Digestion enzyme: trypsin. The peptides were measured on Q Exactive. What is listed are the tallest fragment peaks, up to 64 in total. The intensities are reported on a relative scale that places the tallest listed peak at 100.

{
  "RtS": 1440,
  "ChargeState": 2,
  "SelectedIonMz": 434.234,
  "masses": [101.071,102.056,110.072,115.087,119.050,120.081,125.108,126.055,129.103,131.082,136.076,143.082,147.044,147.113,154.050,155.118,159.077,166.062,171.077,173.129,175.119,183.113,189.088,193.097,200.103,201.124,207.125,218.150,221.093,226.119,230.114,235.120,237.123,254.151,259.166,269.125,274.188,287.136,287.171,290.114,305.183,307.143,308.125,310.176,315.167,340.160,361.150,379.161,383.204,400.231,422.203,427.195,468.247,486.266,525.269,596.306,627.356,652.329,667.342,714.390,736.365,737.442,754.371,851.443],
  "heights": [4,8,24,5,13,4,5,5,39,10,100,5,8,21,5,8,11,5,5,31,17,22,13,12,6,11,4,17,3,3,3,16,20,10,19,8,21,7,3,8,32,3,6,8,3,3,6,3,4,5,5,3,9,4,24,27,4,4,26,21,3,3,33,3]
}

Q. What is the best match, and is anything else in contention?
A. LSAAGYSAK (0.99)

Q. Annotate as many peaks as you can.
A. 136.076 -> Y immonium, 129.103 -> y1-H2O, 754.371 -> y8, 305.183 -> y3, 173.129 -> a2, 596.306 -> y6, 667.342 -> y7, 525.269 -> y5, 183.113 -> b2-H2O, 147.113 -> y1, 218.150 -> y2, 193.097 -> internal GY-CO, 159.077 -> internal SA, 201.124 -> b2, 254.151 -> b3-H2O, 131.082 -> internal SA-CO, 468.247 -> y4, 290.114 -> internal GYS-H2O, 287.136 -> internal SAAG, 200.103 -> internal AAG, 308.125 -> internal GYS, 143.082 -> internal AA, 115.087 -> internal AA-CO, 221.093 -> internal GY, 287.171 -> y3-H2O, 230.114 -> internal SAA, 379.161 -> internal AGYS, 736.365 -> y8-H2O

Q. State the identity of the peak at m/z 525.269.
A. At m/z 525.269 the ion is y5, which denotes the last 5 residues (GYSAK), charge 1+.